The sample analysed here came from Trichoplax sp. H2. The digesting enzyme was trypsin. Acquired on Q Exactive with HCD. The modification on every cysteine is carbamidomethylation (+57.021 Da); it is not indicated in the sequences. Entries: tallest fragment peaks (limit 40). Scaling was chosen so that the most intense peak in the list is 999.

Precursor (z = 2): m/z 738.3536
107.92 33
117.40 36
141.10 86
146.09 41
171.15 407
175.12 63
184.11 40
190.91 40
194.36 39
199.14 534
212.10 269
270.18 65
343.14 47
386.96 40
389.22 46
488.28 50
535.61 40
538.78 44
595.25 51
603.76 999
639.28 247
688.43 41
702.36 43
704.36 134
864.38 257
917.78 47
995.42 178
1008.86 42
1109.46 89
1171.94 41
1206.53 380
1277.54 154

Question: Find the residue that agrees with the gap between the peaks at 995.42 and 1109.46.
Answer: Between the peaks lies a gap of 114.04, matching asparagine (N), for which the residue mass is 114.04.

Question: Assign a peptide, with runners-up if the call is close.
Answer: VVAPNMCSEVVDR
How sure: 0.99

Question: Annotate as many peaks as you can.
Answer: 603.76: y10 2+ | 199.14: b2 | 171.15: a2 | 1206.53: y10 | 212.10: int(PN) | 864.38: y7 | 639.28: y11 2+ | 995.42: y8 | 1277.54: y11 | 704.36: y6 | 1109.46: y9 | 270.18: b3 | 175.12: y1 | 595.25: y10-NH3 2+ | 488.28: y4 | 343.14: int(PNM) | 389.22: y3 | 184.11: int(PN-CO)

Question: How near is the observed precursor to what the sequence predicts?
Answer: Error in ppm: +1.2 (calculated m/z 738.3527).

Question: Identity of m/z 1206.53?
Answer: The ion at m/z 1206.53 is y10, corresponding to the last 10 residues (PNMCSEVVDR), charge 1+.